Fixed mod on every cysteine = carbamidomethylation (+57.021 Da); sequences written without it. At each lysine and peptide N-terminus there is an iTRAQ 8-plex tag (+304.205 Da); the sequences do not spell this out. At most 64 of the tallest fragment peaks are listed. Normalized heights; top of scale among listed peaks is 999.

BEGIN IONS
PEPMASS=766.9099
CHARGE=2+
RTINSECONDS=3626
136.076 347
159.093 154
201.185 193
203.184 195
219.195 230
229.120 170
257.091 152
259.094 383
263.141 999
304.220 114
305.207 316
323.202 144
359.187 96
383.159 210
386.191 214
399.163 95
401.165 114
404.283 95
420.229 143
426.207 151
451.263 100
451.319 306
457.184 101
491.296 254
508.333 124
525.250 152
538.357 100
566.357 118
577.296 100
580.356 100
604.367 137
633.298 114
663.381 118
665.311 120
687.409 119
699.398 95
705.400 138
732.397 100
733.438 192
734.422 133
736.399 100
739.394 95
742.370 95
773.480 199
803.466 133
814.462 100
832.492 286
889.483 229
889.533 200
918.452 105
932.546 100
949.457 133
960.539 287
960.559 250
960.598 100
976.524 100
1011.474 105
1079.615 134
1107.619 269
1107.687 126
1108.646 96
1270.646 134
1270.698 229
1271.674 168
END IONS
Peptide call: WIEVGAFYPF
Confidence in the match: 0.99
Calculated monoisotopic mass: 1531.8018 Da | Precursor error: +2.2 ppm | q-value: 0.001 | Observed mass: 1531.805 Da | Order not shown by the fragments: I2-V4, G5-A6, P9-F10
Interpreted peaks:
y2 263.141
imm. Y 136.076
b6 960.539
b4 832.492
b7 1107.619
b1 491.296
b8 1270.698
imm. W 159.093
y3 426.207

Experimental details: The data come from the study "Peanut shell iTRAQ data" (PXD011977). The sample was sourced from Arachis hypogaea. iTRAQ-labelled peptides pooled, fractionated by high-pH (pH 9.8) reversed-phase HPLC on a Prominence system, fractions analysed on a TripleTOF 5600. The sample: run type: fraction series; material: shell; extract: high-pH reversed-phase peptide fraction; itraq channels: mixed treatment conditions. Enzyme: trypsin. Run on TripleTOF 5600.